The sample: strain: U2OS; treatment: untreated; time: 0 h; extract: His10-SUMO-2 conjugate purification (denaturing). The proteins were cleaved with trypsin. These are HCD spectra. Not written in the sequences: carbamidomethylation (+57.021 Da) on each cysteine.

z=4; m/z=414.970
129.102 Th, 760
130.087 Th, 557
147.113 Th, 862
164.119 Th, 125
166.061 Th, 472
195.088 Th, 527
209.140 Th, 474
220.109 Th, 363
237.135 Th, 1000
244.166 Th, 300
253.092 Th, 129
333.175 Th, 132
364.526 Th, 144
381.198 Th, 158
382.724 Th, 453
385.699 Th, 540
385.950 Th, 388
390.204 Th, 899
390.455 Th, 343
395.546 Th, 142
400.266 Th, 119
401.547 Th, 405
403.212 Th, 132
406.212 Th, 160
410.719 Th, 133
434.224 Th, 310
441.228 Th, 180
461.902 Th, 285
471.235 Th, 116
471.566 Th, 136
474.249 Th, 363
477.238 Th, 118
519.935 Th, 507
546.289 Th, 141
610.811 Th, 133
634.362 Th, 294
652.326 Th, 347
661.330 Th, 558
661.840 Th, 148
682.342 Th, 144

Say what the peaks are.
147.11	y1
333.18	y3
434.22	y4
546.29	y9 2+
364.53	y9 3+
610.81	y10 2+
661.33	y11 2+
441.23	y11 3+
474.25	y12 3+
519.94	y13 3+
390.20	y13 4+
237.14	b2
129.10	y1-H2O
130.09	y1-NH3
652.33	y11-H2O 2+
682.34	b12-H2O 2+
209.14	a2
410.72	precursor-NH3 4+
390.46	y13 4+ isotope

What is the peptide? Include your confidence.
VHVTEHQRVHTGEK
P(correct): 99%